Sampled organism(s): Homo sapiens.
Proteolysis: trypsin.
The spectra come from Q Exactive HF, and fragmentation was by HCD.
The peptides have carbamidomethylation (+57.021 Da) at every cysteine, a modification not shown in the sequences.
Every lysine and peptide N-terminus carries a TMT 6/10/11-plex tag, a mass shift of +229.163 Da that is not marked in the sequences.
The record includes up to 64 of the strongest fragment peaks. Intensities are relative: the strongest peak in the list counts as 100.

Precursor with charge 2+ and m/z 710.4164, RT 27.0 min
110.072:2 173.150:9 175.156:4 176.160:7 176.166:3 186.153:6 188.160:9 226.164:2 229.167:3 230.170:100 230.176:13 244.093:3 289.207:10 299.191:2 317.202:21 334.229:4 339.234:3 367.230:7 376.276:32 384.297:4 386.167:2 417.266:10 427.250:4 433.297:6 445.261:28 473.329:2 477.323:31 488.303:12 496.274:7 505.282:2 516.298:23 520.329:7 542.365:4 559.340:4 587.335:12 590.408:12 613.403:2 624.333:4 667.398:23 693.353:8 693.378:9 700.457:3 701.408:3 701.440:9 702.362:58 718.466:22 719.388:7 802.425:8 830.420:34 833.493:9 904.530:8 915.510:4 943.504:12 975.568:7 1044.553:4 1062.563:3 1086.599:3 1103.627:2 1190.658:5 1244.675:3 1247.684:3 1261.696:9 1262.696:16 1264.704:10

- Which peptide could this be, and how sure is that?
  SQAADQITK
P(correct): 0.99

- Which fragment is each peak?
  y(1) 376.28 | y(2) 477.32 | y(3) 590.41 | y(4) 718.47 | y(5) 833.49 | y(6) 904.53 | y(7) 975.57 | y(8) 1103.63 | b(1) 317.20 | b(2) 445.26 | b(3) 516.30 | b(4) 587.34 | b(5) 702.36 | b(6) 830.42 | b(7) 943.50 | b(8) 1044.55 | y(4)-H2O 700.46 | y(4)-NH3 701.44 | y(8)-NH3 1086.60 | b(2)-H2O 427.25 | a(1) 289.21 | a(2) 417.27 | a(3) 488.30 | a(4) 559.34 | a(6) 802.43 | a(7) 915.51 | p-H2O 2+ 701.41 | internal DQ 244.09 | internal QAAD 386.17 | tag ion 230.17

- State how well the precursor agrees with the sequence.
  Since the calculated m/z is 710.4140, the error works out to +3.3 ppm.

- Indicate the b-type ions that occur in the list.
  b1, b2, b3, b4, b5, b6, b7 and b8.

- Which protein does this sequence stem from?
  Succinate--CoA ligase [GDP-forming] subunit beta, mitochondrial (SUCLG2, Q96I99), residues 219 to 227.

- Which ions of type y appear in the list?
  y1, y2, y3, y4, y5, y6, y7 and y8.